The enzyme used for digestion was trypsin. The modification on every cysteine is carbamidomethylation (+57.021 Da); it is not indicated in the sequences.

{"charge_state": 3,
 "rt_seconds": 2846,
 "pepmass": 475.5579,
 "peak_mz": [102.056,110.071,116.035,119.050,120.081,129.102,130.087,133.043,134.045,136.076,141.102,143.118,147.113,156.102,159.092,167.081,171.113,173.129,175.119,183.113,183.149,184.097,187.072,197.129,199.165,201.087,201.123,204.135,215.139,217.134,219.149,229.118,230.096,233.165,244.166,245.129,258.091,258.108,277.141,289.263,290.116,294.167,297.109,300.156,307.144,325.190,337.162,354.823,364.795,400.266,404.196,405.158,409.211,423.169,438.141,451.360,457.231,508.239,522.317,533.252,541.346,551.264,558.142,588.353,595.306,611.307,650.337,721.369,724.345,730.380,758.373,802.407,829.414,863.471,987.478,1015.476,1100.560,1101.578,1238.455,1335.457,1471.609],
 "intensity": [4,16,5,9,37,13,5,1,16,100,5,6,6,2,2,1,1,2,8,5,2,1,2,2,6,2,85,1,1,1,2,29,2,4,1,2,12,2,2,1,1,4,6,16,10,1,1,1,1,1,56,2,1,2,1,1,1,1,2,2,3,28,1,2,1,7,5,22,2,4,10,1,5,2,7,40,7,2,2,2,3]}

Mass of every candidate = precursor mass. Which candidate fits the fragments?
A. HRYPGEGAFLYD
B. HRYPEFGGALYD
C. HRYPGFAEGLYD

Option C: HRYPGFAEGLYD.

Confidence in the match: near certain
Assigned peaks:
ion	m/z
imm Y	136.076
b9	1015.476
imm F	120.081
b3 2+	229.118
y1	134.045
imm H	110.071
int. EGL	300.156
b6	758.373
b5	611.307
a9	987.478
y2	297.109
int. GL-CO	143.118
y1-H2O	116.035
b7	829.414
a6	730.380
b2	294.167
imm E	102.056
int. AEG	258.108
b2-NH3	277.141
int. EG	187.072
int. AE	201.087
int. GL	171.113
b9 2+	508.239
b3	457.231